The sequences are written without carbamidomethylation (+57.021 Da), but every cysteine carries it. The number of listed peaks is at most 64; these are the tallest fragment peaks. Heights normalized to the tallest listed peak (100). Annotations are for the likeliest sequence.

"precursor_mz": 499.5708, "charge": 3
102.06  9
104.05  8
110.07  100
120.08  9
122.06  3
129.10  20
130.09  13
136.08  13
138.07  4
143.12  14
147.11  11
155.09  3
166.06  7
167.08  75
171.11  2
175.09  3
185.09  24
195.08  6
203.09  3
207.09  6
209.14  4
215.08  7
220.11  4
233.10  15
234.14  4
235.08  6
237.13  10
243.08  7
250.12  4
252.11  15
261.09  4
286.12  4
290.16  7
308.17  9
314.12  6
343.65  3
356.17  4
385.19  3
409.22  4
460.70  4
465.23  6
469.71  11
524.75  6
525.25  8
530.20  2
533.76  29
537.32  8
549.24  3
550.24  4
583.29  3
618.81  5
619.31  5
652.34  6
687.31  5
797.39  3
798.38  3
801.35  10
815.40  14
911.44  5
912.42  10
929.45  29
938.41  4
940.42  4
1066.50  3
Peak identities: 147.11 y1 | 234.14 y2 | 537.32 y4 | 652.34 y5 | 815.40 y6 | 929.45 y7 | 465.23 y7^2 | 1066.50 y8 | 533.76 y8^2 | 583.29 y9^2 | 618.81 y10^2 | 261.09 b2 | 129.10 y1-H2O | 130.09 y1-NH3 | 797.39 y6-H2O | 798.38 y6-NH3 | 911.44 y7-H2O | 912.42 y7-NH3 | 524.75 y8-H2O^2 | 525.25 y8-NH3^2 | 243.08 b2-H2O | 314.12 b3-H2O | 550.24 b5-H2O | 102.06 a1 | 233.10 a2 | 143.12 internal-AV-CO | 171.11 internal-AV | 175.09 internal-MA-CO | 203.09 internal-MA | 209.14 internal-VH-CO | 237.13 internal-VH | 252.11 internal-HN | 308.17 internal-AVH | 530.20 internal-HNYD | 549.24 internal-NYDR | 104.05 M immonium | 110.07 H immonium | 120.08 F immonium | 136.08 Y immonium | 619.31 y10^2 13C
Suggested sequence: EMAVHNYDRFSK (prob. 99%)
PTMs: none; Elemental formula: C65H97N19O20S; Monoisotopic mass: 1495.6878 Da; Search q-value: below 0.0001; Precursor neutral mass: 1495.691 Da; Order taken from the database: E1-M2, R9-F10

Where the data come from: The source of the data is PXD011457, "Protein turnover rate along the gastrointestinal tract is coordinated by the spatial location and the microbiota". The analysed material came from Mus musculus. Sample conditions: fraction: SAX fraction pH 3. The proteins had been digested by trypsin. Note that fragmentation was by HCD.